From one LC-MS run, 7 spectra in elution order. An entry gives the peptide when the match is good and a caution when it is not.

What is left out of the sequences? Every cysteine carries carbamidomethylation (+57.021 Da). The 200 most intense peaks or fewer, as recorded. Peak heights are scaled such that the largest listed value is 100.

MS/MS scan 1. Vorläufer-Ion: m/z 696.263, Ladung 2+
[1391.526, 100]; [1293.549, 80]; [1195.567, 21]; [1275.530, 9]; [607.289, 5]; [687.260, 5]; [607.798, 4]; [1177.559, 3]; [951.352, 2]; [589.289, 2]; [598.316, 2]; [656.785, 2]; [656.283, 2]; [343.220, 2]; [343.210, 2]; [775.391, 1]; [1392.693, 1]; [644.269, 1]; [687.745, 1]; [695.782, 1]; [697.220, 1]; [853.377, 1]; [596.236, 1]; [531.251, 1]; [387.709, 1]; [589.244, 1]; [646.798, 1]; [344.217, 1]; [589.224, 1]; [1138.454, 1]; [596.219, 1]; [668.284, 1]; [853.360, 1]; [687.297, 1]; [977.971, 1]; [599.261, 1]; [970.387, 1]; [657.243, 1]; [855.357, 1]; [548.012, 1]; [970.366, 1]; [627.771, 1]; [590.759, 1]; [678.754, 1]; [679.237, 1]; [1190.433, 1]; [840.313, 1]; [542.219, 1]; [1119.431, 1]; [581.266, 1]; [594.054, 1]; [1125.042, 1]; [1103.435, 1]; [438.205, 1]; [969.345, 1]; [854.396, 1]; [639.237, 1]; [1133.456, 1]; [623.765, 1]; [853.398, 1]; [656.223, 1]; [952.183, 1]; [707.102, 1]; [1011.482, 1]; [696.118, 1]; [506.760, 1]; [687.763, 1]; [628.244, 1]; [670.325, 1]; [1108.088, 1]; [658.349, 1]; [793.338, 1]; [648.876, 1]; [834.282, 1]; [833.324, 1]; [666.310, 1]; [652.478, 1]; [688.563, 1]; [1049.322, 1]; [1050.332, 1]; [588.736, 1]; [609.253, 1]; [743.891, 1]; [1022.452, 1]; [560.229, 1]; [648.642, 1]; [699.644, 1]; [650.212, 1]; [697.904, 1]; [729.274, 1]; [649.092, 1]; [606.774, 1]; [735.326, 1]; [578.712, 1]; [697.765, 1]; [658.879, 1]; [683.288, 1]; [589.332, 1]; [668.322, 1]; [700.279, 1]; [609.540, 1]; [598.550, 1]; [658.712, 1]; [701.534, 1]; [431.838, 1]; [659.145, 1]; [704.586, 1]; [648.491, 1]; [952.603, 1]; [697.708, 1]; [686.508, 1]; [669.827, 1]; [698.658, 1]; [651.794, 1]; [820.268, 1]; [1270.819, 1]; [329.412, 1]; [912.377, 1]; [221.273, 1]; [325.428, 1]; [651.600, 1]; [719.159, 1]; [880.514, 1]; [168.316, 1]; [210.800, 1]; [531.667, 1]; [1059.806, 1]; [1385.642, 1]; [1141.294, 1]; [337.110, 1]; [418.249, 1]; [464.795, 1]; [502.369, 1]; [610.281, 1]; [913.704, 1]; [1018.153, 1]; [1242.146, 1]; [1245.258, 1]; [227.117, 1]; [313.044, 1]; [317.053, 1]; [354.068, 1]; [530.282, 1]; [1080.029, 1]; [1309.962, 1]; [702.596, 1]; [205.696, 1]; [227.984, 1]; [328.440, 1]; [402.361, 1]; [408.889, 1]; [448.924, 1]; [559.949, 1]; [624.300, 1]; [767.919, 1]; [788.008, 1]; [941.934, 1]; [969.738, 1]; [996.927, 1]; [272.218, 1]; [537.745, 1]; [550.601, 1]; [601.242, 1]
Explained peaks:
y3 343.210
y5 666.310
y9 1190.433
y10++ 639.237
b9 1049.322
y6-H2O 735.326
b9-H3PO4 951.352
b11-H3PO4 1119.431
b11-H3PO4++ 560.229
precursor-H2O++ 687.260
precursor-NH3++ 687.745
precursor 1391.526
precursor-H2O++ 13C 687.763
b9 13C 1050.332
Likeliest peptide: GGSGY[+79.9663]HSRS[+79.9663]PAR
Reliability: doubtful
Close rivals: GGS[+79.9663]GYHSRS[+79.9663]PAR [doubtful]; GGSGYHS[+79.9663]RS[+79.9663]PAR [doubtful]; GGSGY[+79.9663]HS[+79.9663]RSPAR [doubtful]
Same sequence; the site is what is uncertain.
Precursor neutral mass: 1390.511 Da

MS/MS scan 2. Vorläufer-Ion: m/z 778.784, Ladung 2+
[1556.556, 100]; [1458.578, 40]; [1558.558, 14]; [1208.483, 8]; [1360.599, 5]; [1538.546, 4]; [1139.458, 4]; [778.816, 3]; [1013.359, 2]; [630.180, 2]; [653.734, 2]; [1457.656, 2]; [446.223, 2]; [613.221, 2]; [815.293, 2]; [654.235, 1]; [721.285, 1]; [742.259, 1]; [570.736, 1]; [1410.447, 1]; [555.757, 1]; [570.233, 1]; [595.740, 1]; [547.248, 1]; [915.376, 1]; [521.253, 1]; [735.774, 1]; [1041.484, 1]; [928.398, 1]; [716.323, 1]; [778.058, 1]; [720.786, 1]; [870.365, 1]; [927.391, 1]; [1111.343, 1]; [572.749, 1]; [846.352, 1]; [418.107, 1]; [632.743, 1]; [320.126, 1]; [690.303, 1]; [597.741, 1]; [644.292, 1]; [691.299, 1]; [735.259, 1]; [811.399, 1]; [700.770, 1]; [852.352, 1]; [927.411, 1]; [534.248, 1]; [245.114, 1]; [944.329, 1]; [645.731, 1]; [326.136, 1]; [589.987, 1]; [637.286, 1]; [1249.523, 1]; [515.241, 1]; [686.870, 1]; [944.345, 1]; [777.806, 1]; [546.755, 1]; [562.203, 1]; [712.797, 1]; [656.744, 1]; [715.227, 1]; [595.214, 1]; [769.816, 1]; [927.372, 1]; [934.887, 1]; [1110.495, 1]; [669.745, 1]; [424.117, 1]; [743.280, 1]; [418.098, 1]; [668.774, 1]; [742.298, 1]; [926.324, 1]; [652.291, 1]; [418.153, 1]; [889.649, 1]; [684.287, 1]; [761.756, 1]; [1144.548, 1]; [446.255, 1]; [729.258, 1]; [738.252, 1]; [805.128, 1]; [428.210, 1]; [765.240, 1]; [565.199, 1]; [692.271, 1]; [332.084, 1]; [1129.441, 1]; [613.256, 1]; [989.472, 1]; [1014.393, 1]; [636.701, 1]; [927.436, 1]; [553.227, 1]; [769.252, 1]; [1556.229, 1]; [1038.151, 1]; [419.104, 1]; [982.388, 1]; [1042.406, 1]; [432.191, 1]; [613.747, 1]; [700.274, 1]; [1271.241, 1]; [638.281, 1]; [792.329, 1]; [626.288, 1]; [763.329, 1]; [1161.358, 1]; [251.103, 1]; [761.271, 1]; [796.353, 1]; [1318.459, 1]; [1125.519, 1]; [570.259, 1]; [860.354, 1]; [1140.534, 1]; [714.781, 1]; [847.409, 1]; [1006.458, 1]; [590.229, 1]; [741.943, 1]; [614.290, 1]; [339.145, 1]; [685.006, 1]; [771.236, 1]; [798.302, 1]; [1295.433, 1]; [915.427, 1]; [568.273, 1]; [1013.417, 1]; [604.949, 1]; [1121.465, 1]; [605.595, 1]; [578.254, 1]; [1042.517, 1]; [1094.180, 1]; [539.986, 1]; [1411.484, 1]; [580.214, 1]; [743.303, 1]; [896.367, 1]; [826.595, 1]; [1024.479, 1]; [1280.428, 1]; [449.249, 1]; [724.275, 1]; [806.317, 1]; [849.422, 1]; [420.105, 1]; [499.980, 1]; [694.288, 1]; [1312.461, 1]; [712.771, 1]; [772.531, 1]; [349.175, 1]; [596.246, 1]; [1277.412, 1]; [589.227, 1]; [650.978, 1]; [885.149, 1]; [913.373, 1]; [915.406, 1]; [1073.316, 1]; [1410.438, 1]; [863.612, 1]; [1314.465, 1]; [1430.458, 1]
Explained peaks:
y3 349.175
y4 446.223
y5 613.221
y6 742.259
y7 870.365
y8 927.372
y9 1042.406
y10 1139.458
y10++ 570.233
y11++ 653.734
y12++ 735.259
b2 251.103
b3 418.098
b5 630.180
b7 815.293
b8 944.329
b9 1111.343
b11 1295.433
b12 1410.447
y2-NH3 245.114
y4-H2O 428.210
y5-H3PO4 515.241
y5-H2O 595.214
y6-H3PO4 644.292
y7-H2O 852.352
y10-H3PO4 1041.484
y11-H3PO4 1208.483
b3-H3PO4 320.126
b6-H3PO4 589.227
b8-H3PO4 846.352
b8-H2O 926.324
b9-H3PO4 1013.359
b11-H2O 1277.412
b12-H3PO4 1312.461
b12-H3PO4++ 656.744
precursor 1556.556
y10++ 13C 570.736
y11++ 13C 654.235
Likeliest peptide: SYS[+79.9663]PDGKES[+79.9663]PSDK
Reliability: fairly confident
Close rivals: none close
Share of listed intensity explained: 56%; Bond coverage: 12 of 12; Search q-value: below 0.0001; Protein: Matrin-3 (MATR3, P43243); Location: 596-608; Species: Homo sapiens; Precursor neutral mass: 1555.553 Da

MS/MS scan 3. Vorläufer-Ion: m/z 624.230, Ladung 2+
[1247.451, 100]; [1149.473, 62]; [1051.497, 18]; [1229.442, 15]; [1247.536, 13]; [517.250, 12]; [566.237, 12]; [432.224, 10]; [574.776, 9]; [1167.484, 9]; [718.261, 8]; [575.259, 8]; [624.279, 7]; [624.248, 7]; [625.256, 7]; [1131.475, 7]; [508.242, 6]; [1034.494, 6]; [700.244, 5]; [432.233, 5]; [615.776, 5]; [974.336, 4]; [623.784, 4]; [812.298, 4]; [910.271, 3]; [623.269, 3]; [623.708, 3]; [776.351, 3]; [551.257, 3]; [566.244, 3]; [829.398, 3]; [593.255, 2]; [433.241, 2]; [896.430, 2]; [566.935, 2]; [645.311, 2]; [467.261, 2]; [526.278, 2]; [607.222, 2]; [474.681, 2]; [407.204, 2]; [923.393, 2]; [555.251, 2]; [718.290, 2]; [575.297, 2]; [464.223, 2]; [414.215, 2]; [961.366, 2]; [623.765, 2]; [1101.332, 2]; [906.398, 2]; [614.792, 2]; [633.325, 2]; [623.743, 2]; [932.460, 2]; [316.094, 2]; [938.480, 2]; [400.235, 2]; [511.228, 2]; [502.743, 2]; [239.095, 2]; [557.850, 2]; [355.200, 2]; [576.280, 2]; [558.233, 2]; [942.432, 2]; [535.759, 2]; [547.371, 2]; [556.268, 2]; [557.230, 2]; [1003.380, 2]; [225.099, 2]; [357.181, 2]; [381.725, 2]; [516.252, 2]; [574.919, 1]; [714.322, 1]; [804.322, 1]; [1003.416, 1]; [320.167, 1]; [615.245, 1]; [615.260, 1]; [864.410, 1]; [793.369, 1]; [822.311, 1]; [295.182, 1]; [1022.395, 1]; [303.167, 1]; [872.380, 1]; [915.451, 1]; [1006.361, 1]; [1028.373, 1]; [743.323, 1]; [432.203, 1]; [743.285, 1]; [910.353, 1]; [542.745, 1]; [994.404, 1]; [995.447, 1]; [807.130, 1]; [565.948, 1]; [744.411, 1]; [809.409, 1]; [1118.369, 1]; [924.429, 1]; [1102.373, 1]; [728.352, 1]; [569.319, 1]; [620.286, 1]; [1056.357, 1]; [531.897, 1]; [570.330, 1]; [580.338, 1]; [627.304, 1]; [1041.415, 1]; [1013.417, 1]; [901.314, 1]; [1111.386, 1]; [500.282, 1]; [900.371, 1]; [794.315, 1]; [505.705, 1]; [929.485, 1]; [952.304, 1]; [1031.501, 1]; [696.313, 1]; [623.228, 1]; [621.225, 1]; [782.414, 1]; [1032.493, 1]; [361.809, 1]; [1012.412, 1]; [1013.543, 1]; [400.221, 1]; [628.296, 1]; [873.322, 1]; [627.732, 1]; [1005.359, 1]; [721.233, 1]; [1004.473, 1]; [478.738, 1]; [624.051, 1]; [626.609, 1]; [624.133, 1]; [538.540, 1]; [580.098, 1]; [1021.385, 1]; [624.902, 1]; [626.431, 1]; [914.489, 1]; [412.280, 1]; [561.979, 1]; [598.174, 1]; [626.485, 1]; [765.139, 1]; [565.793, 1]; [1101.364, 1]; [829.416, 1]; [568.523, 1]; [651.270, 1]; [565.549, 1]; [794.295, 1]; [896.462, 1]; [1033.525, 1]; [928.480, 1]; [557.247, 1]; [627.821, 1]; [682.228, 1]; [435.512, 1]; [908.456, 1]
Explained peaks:
y4 432.224
y7 743.285
y8 910.271
b2 225.099
b10 1101.332
y4-H2O 414.215
y7-H3PO4 645.311
y8-H3PO4 812.298
y9-H2O 1005.359
y10-H3PO4 1012.412
b3-H2O 320.167
b4-H3PO4 407.204
b5-H3PO4 464.223
b6-H3PO4 551.257
b7-H3PO4 718.261
b9-H2O 952.304
b10-H3PO4 1003.380
precursor 1247.451
Likeliest peptide: HSLS[+79.9663]GSS[+79.9663]PGMK
Reliability: leaning
Close rivals: HSLSGS[+79.9663]S[+79.9663]PGMK [doubtful]
Same sequence; the site is what is uncertain.
Precursor neutral mass: 1246.445 Da

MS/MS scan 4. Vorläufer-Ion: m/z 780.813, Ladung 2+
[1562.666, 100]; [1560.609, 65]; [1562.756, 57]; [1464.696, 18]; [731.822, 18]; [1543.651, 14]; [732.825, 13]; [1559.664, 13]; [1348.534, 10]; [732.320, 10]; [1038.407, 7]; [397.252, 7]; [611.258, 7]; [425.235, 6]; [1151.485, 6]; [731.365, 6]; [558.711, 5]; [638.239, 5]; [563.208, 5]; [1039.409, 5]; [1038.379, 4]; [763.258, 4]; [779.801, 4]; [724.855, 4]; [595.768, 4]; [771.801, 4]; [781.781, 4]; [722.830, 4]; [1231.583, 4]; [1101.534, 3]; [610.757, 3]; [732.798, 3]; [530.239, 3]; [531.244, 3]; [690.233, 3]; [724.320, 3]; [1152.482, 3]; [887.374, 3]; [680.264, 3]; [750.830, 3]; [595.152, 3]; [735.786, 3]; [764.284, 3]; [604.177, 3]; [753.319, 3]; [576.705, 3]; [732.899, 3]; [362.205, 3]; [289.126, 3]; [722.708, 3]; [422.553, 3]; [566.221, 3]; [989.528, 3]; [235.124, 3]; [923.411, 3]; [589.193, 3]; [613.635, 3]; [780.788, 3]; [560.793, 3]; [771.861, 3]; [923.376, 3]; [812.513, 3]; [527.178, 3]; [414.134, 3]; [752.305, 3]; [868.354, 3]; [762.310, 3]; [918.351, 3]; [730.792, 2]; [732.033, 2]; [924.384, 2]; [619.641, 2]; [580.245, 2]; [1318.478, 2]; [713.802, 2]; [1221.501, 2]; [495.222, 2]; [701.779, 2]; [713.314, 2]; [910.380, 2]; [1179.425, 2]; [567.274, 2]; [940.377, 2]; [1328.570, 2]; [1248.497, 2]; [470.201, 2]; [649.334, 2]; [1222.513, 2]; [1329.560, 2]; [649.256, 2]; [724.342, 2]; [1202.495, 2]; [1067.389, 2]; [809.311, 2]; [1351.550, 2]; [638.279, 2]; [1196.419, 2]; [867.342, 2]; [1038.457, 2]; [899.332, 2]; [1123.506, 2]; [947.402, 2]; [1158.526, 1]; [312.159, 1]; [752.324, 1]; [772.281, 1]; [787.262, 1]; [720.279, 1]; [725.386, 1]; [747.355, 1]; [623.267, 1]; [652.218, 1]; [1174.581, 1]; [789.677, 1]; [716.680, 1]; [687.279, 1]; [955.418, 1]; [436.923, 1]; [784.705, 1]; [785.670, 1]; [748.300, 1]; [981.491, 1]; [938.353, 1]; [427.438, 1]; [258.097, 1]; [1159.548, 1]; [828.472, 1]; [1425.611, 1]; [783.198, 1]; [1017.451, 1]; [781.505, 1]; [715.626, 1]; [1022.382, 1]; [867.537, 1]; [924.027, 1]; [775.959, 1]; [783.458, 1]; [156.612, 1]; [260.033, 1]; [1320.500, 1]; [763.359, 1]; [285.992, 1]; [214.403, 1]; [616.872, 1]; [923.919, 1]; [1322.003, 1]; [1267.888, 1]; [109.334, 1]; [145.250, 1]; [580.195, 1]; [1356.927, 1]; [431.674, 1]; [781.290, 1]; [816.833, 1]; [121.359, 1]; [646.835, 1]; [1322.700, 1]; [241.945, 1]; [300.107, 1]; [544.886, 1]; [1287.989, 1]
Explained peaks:
y5 623.267
y6 752.305
y8 923.376
y9 1038.407
y10 1151.485
y11 1318.478
b5 638.239
b7 809.311
b8 938.353
b9 1067.389
b10 1196.419
y11-H3PO4++ 610.757
b3-H3PO4 312.159
b4-H3PO4 425.235
b10-NH3 1179.425
precursor-H3PO4++ 731.822
precursor-H2O++ 771.801
precursor-NH3++ 772.281
precursor 1560.609
precursor-H3PO4++ 13C 732.320
precursor-H3PO4++ 13C2 732.825
y9 13C 1039.409
y10 13C 1152.482
Likeliest peptide: LES[+79.9663]IDGNEEESMK
Reliability: fairly confident
Close rivals: none close
Share of listed intensity explained: 25%; Bond coverage: 8 of 12; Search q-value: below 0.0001; Protein: Gem-associated protein 5 (GEMIN5, Q8TEQ6); Location: 755-767; Species: Homo sapiens; Precursor neutral mass: 1559.611 Da

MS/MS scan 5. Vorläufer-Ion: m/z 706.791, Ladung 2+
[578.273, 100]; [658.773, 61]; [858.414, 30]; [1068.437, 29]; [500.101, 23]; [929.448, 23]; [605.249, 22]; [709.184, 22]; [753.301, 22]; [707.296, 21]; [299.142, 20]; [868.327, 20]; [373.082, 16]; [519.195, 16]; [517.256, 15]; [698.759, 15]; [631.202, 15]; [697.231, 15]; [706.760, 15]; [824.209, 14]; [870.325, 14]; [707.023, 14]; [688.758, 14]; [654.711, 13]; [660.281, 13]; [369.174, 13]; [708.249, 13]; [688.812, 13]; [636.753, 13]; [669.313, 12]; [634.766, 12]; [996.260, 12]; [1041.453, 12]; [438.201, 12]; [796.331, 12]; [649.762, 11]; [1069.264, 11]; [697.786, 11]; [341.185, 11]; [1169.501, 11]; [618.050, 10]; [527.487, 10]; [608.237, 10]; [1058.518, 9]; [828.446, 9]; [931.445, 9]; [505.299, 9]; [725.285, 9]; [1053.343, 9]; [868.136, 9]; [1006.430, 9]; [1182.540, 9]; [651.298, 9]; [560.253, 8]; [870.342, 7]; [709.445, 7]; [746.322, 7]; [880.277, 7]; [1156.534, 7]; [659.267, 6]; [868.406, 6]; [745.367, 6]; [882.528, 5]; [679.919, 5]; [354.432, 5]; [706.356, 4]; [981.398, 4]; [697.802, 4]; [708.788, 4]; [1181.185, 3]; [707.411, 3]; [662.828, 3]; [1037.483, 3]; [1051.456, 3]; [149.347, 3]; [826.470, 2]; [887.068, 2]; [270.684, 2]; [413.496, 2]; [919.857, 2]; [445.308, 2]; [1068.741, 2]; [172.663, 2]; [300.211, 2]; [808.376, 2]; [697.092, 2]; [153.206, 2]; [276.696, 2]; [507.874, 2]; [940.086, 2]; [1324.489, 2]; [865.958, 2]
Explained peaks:
y3 519.195
y5 753.301
y6 868.327
y7 981.398
y8 1068.437
y9 1169.501
b7 660.281
y10-NH3++ 605.249
y11-NH3 1324.489
precursor-H2O++ 697.786
Likeliest peptide: ADGTSLDFSTY[+79.9663]R
Reliability: confident
Close rivals: none close
Share of listed intensity explained: 15%; Bond coverage: 6 of 11; Protein: Outer kinetochore KNL1 complex subunit KNL1 (KNL1, Q8NG31); Location: 1856-1867; Species: Homo sapiens; Precursor neutral mass: 1411.567 Da

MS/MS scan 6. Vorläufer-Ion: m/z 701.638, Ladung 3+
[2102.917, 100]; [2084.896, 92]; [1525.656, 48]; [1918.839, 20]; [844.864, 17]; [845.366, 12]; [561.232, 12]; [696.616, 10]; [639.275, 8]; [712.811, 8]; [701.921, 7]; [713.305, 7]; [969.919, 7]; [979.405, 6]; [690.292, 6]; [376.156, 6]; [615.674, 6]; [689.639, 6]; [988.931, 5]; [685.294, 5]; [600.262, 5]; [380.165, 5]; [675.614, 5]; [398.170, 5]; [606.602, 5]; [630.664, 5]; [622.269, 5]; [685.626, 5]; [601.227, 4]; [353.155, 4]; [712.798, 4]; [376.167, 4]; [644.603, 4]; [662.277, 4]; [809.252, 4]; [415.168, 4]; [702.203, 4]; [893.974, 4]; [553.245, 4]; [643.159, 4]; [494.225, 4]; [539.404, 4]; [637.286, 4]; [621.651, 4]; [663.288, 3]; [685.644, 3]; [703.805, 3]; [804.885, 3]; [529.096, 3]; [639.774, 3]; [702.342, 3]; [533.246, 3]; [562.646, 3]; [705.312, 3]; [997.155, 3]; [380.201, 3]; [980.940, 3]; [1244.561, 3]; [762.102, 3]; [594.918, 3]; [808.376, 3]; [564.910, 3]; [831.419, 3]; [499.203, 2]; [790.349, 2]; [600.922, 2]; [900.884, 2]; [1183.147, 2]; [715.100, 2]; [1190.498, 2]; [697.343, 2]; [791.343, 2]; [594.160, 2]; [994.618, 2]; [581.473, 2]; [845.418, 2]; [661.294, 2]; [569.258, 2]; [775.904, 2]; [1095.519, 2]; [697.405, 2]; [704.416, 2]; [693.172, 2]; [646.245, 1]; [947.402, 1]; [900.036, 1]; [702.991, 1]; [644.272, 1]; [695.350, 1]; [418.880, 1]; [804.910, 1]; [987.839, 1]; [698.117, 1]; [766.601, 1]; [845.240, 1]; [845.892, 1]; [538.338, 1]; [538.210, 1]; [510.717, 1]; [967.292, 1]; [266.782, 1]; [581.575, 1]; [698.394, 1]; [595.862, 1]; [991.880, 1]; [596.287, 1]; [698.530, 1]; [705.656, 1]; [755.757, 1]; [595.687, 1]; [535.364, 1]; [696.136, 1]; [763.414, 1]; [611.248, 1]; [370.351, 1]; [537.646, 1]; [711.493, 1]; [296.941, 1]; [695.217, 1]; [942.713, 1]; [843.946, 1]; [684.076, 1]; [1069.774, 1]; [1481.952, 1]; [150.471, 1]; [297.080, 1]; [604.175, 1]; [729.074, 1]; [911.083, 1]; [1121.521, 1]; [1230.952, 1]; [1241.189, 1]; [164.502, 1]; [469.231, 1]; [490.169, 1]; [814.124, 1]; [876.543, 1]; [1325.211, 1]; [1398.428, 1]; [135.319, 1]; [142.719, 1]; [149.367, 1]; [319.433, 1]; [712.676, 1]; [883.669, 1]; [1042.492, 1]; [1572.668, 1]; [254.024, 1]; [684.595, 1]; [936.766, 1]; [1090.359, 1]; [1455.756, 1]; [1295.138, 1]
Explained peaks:
y9 1190.498
y10++ 639.275
y11++ 712.811
y12 1525.656
y13++ 844.864
y11-H2O++ 703.805
y16-NH3++ 979.405
b4-NH3 398.170
b5-NH3 561.232
b6-H2O 661.294
b6-NH3 662.277
b10-H2O 1095.519
precursor 2102.917
internal TQYT 494.225
y10++ 13C 639.774
y13++ 13C 845.366
Likeliest peptide: QGTQYTFSSIEREEY[+79.9663]GK
Reliability: fairly confident
Close rivals: none close
Share of listed intensity explained: 37%; Bond coverage: 5 of 16; Protein: FACT complex subunit SSRP1 (SSRP1, Q08945); Location: 397-413; Species: Homo sapiens; Precursor neutral mass: 2101.892 Da

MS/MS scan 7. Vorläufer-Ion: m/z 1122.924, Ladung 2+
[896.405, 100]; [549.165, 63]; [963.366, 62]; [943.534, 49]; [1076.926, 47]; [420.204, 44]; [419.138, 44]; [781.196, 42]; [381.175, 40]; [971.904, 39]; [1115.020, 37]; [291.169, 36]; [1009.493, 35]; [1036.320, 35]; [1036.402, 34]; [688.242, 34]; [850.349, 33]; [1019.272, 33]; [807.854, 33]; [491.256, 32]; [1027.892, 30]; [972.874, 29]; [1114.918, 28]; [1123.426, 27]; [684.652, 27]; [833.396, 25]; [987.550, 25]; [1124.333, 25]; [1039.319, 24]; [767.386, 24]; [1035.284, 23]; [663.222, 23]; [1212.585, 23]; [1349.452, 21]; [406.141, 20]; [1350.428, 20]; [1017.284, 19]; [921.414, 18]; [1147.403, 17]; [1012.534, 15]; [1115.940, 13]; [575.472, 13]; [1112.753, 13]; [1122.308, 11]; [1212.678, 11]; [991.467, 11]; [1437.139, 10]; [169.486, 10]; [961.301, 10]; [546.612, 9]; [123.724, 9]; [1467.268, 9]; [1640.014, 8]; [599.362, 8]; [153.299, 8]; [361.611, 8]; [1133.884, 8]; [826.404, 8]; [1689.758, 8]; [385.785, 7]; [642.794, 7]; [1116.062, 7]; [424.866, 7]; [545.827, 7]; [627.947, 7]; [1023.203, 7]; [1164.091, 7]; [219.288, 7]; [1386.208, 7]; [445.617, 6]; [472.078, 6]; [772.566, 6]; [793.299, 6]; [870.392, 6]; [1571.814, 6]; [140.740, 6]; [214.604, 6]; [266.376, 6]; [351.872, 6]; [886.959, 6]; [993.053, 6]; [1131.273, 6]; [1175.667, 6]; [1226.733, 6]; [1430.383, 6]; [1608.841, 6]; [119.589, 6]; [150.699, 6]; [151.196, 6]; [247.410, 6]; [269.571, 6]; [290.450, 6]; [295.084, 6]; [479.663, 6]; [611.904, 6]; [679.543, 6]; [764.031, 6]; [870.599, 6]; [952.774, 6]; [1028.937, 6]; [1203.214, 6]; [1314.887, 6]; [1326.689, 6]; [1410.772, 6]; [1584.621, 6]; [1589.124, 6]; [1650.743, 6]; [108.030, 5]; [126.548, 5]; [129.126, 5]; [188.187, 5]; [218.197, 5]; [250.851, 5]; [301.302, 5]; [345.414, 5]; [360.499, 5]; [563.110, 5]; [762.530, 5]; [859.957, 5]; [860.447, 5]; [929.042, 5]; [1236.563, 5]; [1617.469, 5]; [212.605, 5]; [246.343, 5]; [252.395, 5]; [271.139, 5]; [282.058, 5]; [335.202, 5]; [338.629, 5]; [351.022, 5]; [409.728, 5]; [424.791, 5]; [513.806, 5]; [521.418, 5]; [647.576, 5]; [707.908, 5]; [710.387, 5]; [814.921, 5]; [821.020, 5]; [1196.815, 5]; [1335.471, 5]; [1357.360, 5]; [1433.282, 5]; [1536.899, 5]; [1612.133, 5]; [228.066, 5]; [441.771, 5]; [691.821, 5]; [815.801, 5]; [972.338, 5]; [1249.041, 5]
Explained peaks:
y3 291.169
y4 420.204
y5 491.256
y8 896.405
y9 1009.493
y17++ 1036.402
b4 549.165
b5 663.222
b7 1035.284
b10 1349.452
y9-H2O 991.467
y16-NH3++ 963.366
y17-NH3++ 1027.892
b7-H2O 1017.284
Likeliest peptide: [+42.0106]-MEDMNEY[+79.9663]SNIEEFAEGSK
Reliability: confident
Close rivals: none close
Share of listed intensity explained: 26%; Bond coverage: 9 of 17; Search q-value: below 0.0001; Protein: Heterogeneous nuclear ribonucleoprotein D-like (HNRNPDL, O14979); Location: 120-137; Species: Homo sapiens; Precursor neutral mass: 2243.833 Da

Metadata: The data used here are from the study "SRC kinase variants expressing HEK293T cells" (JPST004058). The biological material was derived from Homo sapiens. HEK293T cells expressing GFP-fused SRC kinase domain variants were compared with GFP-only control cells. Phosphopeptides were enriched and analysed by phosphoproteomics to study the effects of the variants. Sample conditions: strain: HEK293T; material: cell lysate; extract: TiO2 phosphopeptide enrichment. Protease: trypsin.